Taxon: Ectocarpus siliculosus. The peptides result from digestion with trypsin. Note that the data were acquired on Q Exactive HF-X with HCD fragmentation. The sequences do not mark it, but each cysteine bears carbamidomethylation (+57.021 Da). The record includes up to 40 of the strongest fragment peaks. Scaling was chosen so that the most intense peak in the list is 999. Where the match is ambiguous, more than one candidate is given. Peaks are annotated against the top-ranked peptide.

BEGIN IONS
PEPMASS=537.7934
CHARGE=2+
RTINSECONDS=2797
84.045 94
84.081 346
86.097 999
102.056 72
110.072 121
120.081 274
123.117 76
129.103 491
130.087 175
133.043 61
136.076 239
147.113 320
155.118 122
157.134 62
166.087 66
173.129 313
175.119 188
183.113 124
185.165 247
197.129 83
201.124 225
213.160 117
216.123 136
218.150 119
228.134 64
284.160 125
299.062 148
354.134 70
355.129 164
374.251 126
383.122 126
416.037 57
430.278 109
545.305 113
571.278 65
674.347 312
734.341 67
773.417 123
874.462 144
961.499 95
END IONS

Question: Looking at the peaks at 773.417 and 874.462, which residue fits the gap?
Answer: Between the peaks lies a gap of 101.045, matching threonine (T), for which the residue mass is 101.048.

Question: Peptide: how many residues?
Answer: 10 amino acid residues.

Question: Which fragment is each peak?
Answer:
* 175.119 = y(1)
* 430.278 = y(4)
* 545.305 = y(5)
* 674.347 = y(6)
* 773.417 = y(7)
* 874.462 = y(8)
* 961.499 = y(9)
* 201.124 = b(2)
* 183.113 = b(2)-H2O
* 284.160 = b(3)-H2O
* 173.129 = a(2)
* 84.045 = imm E-H2O
* 86.097 = imm L/I
* 102.056 = imm E

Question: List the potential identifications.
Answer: LSTVEDALAR
Posterior probability: 99%

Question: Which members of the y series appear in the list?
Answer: y1, y4, y5, y6, y7, y8 and y9.